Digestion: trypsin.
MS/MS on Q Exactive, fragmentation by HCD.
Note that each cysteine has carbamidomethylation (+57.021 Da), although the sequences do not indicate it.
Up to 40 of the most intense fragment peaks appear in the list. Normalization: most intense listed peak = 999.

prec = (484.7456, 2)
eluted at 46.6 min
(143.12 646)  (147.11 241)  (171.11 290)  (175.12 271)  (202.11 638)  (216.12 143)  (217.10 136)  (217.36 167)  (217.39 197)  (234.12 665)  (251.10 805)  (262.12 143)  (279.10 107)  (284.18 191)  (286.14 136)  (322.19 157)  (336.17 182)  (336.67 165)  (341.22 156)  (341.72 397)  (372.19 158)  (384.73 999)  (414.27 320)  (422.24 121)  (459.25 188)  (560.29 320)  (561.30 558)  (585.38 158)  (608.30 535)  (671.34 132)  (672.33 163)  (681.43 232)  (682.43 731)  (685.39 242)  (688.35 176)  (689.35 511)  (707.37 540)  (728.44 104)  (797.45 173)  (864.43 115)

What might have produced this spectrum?
NFVGEFQK 95%

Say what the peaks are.
y1 = 147.11 | y3 = 422.24 | y5 = 608.30 | y6 = 707.37 | b2 = 262.12 | y6-H2O = 689.35 | a2 = 234.12 | int VGE = 286.14